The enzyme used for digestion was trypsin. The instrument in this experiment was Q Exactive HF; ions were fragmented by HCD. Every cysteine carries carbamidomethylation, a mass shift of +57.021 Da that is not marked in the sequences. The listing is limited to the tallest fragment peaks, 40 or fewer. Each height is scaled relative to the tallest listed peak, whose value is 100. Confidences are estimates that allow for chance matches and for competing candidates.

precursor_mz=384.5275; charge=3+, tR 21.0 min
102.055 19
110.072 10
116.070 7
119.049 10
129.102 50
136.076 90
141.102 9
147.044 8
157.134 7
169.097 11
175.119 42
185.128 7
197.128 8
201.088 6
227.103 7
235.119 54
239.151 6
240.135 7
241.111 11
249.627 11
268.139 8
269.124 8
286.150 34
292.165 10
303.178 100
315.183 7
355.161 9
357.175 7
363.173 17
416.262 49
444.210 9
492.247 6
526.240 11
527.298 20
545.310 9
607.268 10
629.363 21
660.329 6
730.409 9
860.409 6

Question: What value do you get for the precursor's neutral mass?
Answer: 1150.561 Da = 3 × (m/z − 1.00728).

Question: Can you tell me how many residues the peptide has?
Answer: The peptide is 9 residues long.

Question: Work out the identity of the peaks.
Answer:
175.119: y1
303.178: y2
416.262: y3
545.310: y4
660.329: y5
860.409: y7
292.165: b2
492.247: b4
607.268: b5
286.150: y2-NH3
527.298: y4-H2O
201.088: internal AE
444.210: internal KAED
102.055: imm. E
136.076: imm. Y

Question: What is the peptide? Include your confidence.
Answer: YKAEDEIQR, 0.99

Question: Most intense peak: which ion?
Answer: The peak at m/z 303.178 is assigned to y2, which represents the last 2 residues (QR), charge 1+.

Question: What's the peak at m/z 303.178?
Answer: Peak m/z 303.178 -> y2: the last 2 residues (QR), charge 1+.

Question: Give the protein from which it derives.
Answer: Heat shock 70 kDa protein 1B (HSPA1B, Q6S4N2), residues 525 to 533; the same sequence is also encoded elsewhere (other genes: 14).

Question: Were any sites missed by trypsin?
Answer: It contains 1, located after K2.